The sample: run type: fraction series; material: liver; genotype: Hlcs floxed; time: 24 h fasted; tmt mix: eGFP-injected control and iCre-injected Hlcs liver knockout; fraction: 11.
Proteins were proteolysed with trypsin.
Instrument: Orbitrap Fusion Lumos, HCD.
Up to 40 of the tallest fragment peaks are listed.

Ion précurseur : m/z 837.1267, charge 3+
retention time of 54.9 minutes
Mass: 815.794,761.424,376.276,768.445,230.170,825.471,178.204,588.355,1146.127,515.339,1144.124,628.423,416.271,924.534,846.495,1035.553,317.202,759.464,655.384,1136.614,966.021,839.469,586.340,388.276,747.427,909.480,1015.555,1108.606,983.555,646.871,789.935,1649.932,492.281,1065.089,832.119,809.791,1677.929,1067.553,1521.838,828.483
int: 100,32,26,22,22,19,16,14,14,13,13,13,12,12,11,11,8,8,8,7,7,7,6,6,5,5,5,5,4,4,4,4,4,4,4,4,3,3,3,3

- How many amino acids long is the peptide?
  19 residues long.

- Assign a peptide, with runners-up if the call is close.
  (tmt)-SVVLMSHLGRPDGVPM(ox)PDK(tmt) [0.99]

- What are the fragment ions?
  815.794 p-CH4SO³⁺
761.424 b12²⁺
376.276 y1
768.445 y5-CH4SO
230.170 intact tag
588.355 y3
515.339 b3
628.423 b4
416.271 b2
924.534 y7-CH4SO
846.495 b6
317.202 b1
759.464 b5
655.384 b10²⁺
1136.614 y9-CH4SO
839.469 b14²⁺
388.276 a2
983.555 b7
646.871 b10-NH3²⁺
789.935 b13²⁺
1649.932 a14
492.281 b7²⁺
1677.929 b14
1067.553 b18²⁺
1521.838 b12
828.483 b6-H2O

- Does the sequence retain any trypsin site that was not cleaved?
  No missed sites.

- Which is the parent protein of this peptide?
  Phosphoglycerate kinase 1 (Pgk1, P09411), residues 57 to 75.

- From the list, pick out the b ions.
  b1, b2, b3, b4, b5, b6, b7, b10, b12, b13, b14 and b18.